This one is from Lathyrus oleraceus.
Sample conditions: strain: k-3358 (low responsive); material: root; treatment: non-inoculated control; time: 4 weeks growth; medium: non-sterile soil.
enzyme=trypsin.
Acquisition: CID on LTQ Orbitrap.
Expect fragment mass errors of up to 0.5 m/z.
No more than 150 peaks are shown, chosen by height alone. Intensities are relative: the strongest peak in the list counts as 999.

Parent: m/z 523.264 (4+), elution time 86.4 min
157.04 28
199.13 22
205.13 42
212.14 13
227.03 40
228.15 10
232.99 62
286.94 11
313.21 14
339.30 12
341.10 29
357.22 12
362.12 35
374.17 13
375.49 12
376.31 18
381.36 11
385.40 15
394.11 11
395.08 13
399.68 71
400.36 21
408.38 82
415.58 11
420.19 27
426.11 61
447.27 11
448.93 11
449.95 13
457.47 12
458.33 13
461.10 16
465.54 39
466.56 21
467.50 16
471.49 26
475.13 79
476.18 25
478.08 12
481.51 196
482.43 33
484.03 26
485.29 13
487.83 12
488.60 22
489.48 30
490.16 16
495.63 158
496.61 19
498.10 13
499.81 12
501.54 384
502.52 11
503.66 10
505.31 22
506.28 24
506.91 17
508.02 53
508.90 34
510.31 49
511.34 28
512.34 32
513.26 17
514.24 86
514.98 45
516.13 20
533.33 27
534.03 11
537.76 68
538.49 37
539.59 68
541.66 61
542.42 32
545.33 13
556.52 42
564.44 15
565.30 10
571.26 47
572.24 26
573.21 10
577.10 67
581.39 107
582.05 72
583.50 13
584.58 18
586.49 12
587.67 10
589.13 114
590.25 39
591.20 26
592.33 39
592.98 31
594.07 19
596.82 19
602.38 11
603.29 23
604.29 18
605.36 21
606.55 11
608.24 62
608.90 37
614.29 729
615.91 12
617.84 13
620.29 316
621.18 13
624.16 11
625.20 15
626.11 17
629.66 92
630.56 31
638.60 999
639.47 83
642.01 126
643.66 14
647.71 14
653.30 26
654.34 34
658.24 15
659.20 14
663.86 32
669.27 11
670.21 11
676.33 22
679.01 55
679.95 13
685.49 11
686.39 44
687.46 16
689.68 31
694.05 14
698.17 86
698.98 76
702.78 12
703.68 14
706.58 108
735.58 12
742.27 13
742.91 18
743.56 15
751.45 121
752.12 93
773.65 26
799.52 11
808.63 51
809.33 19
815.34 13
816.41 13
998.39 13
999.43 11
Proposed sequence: TMEINPENSIMEELRKR
Est. probability: 99%
Modifications: none
Theoretical neutral mass: 2089.0296 Da
Intensity explained: 40%
Bond coverage: 7 of 16
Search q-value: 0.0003
Taxon: Pisum sativum
Order not fixed by the main ion series: T1-M2, P6-E7, S9-I10, M11-R17
Assignments:
y7²⁺ 481.51
y9²⁺ 581.39
y10²⁺ 638.60
y12²⁺ 751.45
y12³⁺ 501.54
y15³⁺ 620.29
b2 232.99
b3 362.12
b4 475.13
b5 589.13
b7²⁺ 408.38
a2 205.13
y12-H2O³⁺ or y12-NH3³⁺ 495.63
y10-H2O²⁺ or y10-NH3²⁺ 629.66
b4 isotope 476.18
b5 isotope 590.25